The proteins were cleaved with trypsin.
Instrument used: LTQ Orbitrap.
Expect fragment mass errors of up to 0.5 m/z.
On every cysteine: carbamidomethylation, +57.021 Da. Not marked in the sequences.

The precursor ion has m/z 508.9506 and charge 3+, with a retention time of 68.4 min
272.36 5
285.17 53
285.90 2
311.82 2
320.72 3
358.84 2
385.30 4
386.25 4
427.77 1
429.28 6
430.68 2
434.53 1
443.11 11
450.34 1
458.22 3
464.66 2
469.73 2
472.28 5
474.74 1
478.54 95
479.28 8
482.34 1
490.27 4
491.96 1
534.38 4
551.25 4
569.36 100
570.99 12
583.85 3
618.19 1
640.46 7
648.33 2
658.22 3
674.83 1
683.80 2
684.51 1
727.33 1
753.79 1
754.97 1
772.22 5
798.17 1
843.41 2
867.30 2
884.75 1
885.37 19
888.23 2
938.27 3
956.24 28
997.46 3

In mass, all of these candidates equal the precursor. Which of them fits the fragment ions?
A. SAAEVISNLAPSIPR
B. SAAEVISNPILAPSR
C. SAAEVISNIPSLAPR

A, i.e. SAAEVISNLAPSIPR. Matching b and y ions: 21 for A, 14 for B and 16 for C.

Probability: 99%
Annotated peaks:
- y3, 385.30
- y4, 472.28
- y5, 569.36
- y5++, 285.17
- y6, 640.46
- y10++, 534.38
- y11++, 583.85
- b5, 458.22
- b7, 658.22
- b8, 772.22
- b9, 885.37
- b9++, 443.11
- b10, 956.24
- b12++, 570.99
- y5-H2O, 551.25